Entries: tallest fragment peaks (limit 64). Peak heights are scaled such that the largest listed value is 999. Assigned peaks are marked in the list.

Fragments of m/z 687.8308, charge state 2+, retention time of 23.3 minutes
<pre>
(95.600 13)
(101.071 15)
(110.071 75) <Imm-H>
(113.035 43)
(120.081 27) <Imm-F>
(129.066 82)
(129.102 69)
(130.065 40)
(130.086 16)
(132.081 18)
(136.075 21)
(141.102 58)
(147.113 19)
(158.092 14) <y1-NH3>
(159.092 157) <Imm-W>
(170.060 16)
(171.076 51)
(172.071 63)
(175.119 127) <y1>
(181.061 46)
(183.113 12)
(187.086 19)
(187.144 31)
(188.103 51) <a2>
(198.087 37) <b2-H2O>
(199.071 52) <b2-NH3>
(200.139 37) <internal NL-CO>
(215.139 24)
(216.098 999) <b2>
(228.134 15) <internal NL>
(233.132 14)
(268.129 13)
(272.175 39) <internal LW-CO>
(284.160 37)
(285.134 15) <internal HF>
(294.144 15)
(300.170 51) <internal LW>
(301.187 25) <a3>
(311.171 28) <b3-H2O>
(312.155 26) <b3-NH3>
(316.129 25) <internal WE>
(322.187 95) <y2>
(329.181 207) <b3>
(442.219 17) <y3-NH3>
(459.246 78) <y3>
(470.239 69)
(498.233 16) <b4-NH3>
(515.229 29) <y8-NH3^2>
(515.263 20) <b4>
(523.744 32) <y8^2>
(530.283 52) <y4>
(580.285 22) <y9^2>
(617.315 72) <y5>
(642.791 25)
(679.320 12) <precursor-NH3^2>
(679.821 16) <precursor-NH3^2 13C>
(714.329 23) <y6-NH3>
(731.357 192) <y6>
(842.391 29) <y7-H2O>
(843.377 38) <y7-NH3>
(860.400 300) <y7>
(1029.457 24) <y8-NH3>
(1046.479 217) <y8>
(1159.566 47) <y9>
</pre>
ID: TNLWENSAHFR
Certainty: 99%
Chemical formula: C61H87N19O18
Error: -0.4 ppm
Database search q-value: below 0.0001
From protein: 2-amino-3-ketobutyrate coenzyme A ligase (kbl, B6ESA3)
Location: 300-310
Observed mass: 1373.647 Da
Residues the ladder does not order: T1-N2

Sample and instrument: Sample: Aliivibrio salmonicida LFI1238. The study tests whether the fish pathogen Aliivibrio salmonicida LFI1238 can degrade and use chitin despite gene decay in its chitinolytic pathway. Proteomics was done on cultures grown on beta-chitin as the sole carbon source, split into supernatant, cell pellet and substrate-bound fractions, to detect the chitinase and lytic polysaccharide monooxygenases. Sample conditions: strain: LFI1238; medium: minimal medium with 1% beta-chitin as sole carbon source; time: mid-exponential phase. The proteins had been digested by trypsin. For these measurements the instrument was Q Exactive and fragmentation was done by HCD.